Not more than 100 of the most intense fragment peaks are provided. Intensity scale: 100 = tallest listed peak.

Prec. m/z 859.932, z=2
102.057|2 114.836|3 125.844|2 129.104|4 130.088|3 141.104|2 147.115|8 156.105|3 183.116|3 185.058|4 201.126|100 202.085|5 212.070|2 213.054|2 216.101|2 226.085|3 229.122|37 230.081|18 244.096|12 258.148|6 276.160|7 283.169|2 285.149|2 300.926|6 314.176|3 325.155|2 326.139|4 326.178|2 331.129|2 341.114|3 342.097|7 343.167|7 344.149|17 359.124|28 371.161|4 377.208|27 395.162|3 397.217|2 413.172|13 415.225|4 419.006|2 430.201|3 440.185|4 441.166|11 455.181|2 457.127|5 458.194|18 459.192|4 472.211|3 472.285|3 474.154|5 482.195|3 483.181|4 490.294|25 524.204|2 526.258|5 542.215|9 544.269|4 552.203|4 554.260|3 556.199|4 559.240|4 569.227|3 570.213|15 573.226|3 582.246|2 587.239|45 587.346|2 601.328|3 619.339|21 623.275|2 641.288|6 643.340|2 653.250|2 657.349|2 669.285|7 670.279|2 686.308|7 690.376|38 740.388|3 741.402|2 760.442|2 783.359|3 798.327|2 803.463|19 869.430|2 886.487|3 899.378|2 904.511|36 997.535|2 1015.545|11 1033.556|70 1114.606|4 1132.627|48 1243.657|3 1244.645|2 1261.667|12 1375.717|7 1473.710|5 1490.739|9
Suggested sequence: DIDNEVETLAELTEK
Match confidence: near certain, 99%
Other possibilities: nothing close
Modified residues: none
Elemental formula: C72H119N17O31
Monoisotopic mass: 1717.8258 Da
Intensity explained: 82%
Backbone bonds with an ion: 13 of 14
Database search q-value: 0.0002
Source protein: Trigger factor (tig, A0A1D2L5E3)
Position in protein: 256-270
Taxon: Brochothrix thermosphacta
Precursor neutral mass: 1717.849 Da
Order not fixed by the main ion series: D1-I2
Peak identities: 102.057 [immonium E]; 129.104 [y1-18]; 130.088 [y1-17]; 147.115 [y1]; 201.126 [a2]; 202.085 [internal DN-28]; 216.101 [internal NE-28]; 226.085 [internal NE-18]; 229.122 [b2]; 230.081 [internal DN]; 244.096 [internal NE]; 258.148 [y2-18]; 276.160 [y2]; 314.176 [internal LAE]; 326.139 [b3-18]; 341.114 [internal DNE-18]; 343.167 [internal IDN]; 344.149 [b3]; 359.124 [internal DNE]; 377.208 [y3]; 415.225 [internal ETLA]; 430.201 [a4]; 440.185 [b4-18]; 441.166 [b4-17]; 458.194 [b4]; 472.211 [internal IDNE]; 472.285 [y4-18]; 490.294 [y4]; 559.240 [a5]; 569.227 [b5-18]; 570.213 [b5-17]; 587.239 [b5]; 601.328 [y5-18]; 619.339 [y5]; 669.285 [b6-17]; 686.308 [b6]; 690.376 [y6]; 798.327 [b7-17]; 803.463 [y7]; 899.378 [b8-17]; 904.511 [y8]; 1015.545 [y9-18]; 1033.556 [y9]; 1114.606 [y10-18]; 1132.627 [y10]; 1243.657 [y11-18]; 1244.645 [y11-17]; 1261.667 [y11]; 1375.717 [y12]; 1473.710 [y13-17]; 1490.739 [y13]

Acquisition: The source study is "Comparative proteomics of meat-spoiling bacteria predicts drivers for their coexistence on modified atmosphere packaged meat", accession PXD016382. Experimental condition: material: bacterial cells; medium: meat simulation medium; time: exponential growth phase. Digested with trypsin. Run on Q Exactive HF-X, fragmented with HCD.